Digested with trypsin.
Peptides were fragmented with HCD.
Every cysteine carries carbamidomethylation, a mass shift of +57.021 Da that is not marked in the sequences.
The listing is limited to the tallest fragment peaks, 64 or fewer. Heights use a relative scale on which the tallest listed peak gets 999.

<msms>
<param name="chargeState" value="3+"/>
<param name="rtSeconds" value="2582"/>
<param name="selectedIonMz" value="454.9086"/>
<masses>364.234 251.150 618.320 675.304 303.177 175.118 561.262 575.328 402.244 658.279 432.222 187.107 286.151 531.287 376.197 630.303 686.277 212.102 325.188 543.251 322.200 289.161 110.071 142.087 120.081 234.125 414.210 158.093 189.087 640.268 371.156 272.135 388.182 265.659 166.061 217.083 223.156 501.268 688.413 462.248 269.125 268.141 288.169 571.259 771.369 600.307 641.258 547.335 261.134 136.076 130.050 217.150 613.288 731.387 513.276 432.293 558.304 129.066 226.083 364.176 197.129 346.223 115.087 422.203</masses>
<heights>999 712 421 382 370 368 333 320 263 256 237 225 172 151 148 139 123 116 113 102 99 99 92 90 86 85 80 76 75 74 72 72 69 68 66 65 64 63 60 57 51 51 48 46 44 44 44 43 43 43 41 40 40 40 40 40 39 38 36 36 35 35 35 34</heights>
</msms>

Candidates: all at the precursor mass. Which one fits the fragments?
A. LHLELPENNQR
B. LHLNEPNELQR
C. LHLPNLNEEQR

C fits best. b and y ions matched to peaks: 4 for A, 4 for B and 10 for C.

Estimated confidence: confident
Ion assignments:
imm. H	110.071
y1-NH3	158.093
y1	175.118
internal-PN	212.102
a2	223.156
b2	251.150
y2-NH3	286.151
b5^2	288.169
y2	303.177
internal-LPN	325.188
b3-H2O	346.223
b3	364.234
y3-H2O	414.210
y3	432.222
internal-HLPN	462.248
y4-H2O	543.251
a5	547.335
b5-NH3	558.304
y4	561.262
b5	575.328
y5-NH3	658.279
y5	675.304
b6	688.413
y6-NH3	771.369